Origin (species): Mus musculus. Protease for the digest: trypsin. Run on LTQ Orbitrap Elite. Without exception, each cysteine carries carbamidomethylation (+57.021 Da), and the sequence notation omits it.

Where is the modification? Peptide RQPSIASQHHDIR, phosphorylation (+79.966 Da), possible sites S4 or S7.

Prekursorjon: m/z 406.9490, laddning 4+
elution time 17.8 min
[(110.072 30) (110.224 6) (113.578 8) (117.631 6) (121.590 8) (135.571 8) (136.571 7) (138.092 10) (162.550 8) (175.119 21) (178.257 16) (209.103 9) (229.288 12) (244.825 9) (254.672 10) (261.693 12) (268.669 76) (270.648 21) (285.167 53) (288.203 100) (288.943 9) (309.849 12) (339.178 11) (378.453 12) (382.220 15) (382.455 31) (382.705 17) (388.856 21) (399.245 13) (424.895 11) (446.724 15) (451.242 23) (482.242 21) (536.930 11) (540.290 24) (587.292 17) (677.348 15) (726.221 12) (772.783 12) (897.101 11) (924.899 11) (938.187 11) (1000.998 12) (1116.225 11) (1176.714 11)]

For y7++ at 446.724 and y8++ at 482.242, S4 gives a match and placement on S7 gives none. Assigned site S4: RQPS(ph)IASQHHDIR.

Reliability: 99%
Ions assigned:
110.072 H immonium
175.119 y1+
270.648 y4++
285.167 b2+
288.203 y2+
339.178 y5++
382.220 b3+
382.455 precursor-H3PO4++++
382.705 precursor-H3PO4++++ isotope
446.724 y7++
451.242 b4-H3PO4+
482.242 y8++
540.290 y4+
677.348 y5+